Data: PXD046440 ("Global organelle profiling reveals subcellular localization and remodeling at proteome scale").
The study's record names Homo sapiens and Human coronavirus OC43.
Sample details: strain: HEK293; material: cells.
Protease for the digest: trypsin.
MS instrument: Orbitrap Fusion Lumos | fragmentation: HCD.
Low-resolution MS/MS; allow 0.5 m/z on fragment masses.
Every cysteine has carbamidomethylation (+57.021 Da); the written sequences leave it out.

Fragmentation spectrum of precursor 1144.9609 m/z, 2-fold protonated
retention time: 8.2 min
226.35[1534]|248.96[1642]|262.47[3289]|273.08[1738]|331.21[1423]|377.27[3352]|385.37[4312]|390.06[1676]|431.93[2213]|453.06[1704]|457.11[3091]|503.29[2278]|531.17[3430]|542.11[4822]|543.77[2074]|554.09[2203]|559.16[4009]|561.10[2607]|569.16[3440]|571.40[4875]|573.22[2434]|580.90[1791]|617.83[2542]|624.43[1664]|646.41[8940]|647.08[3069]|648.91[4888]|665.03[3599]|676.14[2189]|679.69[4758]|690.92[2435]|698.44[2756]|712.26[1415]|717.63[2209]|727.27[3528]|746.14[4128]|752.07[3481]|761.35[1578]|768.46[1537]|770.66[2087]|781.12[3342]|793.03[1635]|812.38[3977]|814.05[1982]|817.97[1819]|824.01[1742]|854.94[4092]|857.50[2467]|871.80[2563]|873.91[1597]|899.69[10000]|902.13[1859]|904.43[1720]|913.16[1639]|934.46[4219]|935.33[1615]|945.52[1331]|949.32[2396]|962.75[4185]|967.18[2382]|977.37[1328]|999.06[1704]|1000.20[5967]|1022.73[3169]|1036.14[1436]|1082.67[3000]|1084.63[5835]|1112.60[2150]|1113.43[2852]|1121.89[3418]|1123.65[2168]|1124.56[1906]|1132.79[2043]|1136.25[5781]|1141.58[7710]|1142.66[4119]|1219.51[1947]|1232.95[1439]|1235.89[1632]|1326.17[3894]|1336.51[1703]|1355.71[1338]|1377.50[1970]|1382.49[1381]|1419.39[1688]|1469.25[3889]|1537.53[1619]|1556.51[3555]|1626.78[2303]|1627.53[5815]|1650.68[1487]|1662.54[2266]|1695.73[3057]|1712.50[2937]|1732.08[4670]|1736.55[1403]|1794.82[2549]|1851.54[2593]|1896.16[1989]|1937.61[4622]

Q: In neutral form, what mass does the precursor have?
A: 2287.907 Da, where the mass equals 2 times (m/z − 1.00728).

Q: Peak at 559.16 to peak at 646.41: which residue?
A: A residue mass of 87.03, that of serine (S), matches the observed gap of 87.25.

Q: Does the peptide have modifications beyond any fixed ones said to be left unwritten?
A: Modifications to report: none.

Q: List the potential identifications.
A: SCSSHSSSNTLSSNTSSNSDDK [near certain]

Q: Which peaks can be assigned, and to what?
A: 377.27 -> y(3), 531.17 -> a(5), 559.16 -> b(5), 561.10 -> y(5)-NH3, 571.40 -> y(11)^2, 646.41 -> b(6), 665.03 -> y(6), 752.07 -> y(7), 934.46 -> b(9) or y(18)^2, 949.32 -> y(9)-H2O, 967.18 -> y(9), 1136.25 -> prec-H2O^2, 1141.58 -> y(11), 1142.66 -> y(11) isotope, 1355.71 -> y(13), 1419.39 -> b(14)-NH3, 1537.53 -> b(15), 1556.51 -> y(15)

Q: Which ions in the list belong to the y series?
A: y3, y6, y7, y9, y11, y13 and y15.

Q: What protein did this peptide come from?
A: Signal-induced proliferation-associated 1-like protein 2 (SIPA1L2, Q9P2F8, Homo sapiens), residues 1219 to 1240.

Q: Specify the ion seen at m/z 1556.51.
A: The peak at m/z 1556.51 is y(15): the last 15 residues (SNTLSSNTSSNSDDK), charge 1+.

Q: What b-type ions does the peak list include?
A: b5, b6 and b15.